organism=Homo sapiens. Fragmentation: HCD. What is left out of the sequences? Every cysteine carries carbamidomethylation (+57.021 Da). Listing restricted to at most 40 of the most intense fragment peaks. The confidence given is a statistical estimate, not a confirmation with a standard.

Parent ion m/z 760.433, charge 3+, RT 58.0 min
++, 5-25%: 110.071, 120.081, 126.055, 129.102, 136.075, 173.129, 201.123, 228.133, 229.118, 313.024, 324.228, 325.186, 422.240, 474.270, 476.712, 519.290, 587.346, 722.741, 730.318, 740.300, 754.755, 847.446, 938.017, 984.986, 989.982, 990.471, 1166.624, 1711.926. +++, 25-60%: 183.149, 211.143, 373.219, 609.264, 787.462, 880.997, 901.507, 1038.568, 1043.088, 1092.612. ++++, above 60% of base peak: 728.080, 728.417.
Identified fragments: 373.219 y3 +PTR | 474.270 y4 +T | 587.346 y5 +L | 787.462 y7 +SI | 901.507 y8 +N | 1038.568 y9 +H | 1166.624 y10 +Q | 880.997 y16++ | 938.017 y17++ +N | 1043.088 y19++ +PI | 728.080 y20+++ +P | 519.290 b5 | 754.755 precursor-NH3+++ | 324.228 int(PIL) | 325.186 int(PIN) | 422.240 int(PPIN) | 110.071 Imm-H | 728.417 y20+++ M+1
Proposed sequence: PPPINPILASLQHNSILTPTR
Conf.: firm, 99%
Chemical formula: C103H171N29O29; Backbone bonds with an ion: 11 of 20; Organism: Homo sapiens; Residues whose order the peaks leave open: P3-I4, P6-L11, S15-I16, P19-R21